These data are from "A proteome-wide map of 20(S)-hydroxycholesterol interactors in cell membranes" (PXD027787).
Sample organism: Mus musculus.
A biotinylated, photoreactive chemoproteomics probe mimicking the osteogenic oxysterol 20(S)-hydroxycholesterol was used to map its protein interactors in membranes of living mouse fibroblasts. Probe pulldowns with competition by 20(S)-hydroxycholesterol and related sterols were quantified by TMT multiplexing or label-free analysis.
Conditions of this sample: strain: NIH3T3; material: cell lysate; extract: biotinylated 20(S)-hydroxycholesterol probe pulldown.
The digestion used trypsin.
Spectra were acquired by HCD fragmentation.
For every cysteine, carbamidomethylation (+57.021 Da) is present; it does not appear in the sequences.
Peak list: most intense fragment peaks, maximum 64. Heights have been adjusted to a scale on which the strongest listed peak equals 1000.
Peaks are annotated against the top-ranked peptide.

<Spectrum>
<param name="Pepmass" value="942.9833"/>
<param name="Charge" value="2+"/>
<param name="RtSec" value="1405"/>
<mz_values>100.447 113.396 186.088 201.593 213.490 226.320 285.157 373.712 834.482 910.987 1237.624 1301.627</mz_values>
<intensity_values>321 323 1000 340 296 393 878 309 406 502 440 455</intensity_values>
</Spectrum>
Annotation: y11 1301.63; b2 186.09; b3 285.16; b8 834.48; y11-CH4SO 1237.62; prec-CH4SO^2+ 910.99
Peptide: GQVVTVHLQM[Oxidation]SLENGTR, probability 90%
Calculated mass: 1883.9523 Da | Precursor error: -0.2 ppm | Cleavages seen: 4 of 16 | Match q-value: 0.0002 | Protein match: Peptidyl-prolyl cis-trans isomerase FKBP8 (Fkbp8, O35465) | Position in protein: 110-126 | Organism: Mus musculus | Precursor neutral mass: 1883.952 Da | Stretches of unproven order: G1-Q2, V4-V6, H7-L8, Q9-R17